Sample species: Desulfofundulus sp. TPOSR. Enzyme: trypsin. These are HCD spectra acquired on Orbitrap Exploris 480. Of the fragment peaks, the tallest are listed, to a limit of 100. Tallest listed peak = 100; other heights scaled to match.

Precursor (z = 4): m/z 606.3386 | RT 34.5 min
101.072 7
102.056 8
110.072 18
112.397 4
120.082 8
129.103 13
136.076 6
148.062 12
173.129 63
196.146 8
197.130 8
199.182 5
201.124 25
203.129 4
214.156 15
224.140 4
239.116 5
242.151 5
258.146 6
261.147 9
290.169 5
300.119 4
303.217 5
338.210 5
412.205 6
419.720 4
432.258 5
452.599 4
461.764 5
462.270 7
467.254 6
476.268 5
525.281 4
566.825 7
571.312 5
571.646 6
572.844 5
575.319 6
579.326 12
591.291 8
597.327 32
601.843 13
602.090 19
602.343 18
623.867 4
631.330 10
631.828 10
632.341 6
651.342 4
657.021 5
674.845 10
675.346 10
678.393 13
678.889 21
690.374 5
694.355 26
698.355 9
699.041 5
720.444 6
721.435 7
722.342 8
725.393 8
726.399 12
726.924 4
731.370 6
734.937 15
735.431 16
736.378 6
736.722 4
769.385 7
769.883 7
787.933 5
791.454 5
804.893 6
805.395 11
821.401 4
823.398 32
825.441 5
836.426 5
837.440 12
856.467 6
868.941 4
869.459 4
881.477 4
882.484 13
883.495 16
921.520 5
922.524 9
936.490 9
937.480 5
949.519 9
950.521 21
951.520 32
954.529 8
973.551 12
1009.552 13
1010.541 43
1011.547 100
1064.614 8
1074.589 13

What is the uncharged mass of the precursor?
From (m/z − 1.00728) × 4 we get 2421.325 Da.

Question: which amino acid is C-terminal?
K, lysine.

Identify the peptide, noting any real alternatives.
QILVEKHLISPDLLEN(+0.98)FERK (90%)

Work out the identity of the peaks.
101.072: a(1)
102.056: immonium E
110.072: immonium H
120.082: immonium F
129.103: y(1)-18
214.156: a(2)
224.140: b(2)-18
242.151: b(2)
290.169: y(4)^2+
300.119: internal-SPD
303.217: y(2)
338.210: b(3)-17
412.205: y(6)^2+
432.258: y(3)
525.281: y(8)^2+
571.312: y(14)^3+
571.646: y(14)^3+ isotope
572.844: b(10)-17^2+
579.326: y(4)
601.843: prec-18^4+
602.090: prec-17^4+
602.343: prec-17^4+ isotope
631.330: y(10)^2+
631.828: y(10)^2+ isotope
657.021: y(16)^3+
674.845: y(11)^2+
675.346: y(11)^2+ isotope
678.393: b(12)-18^2+
678.889: b(12)-17^2+
694.355: y(5)
734.937: b(13)-18^2+
735.431: b(13)-17^2+
787.933: y(13)^2+
805.395: y(6)-18
823.398: y(6)
856.467: y(14)^2+
922.524: b(16)^2+
936.490: y(7)

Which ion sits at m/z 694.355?
mz=694.355; ion=y(5); description=the last 5 residues (NFERK), charge 1+

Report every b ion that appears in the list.
b2 and b16.

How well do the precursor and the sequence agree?
The calculated m/z is 606.3390, so the error is -0.6 ppm.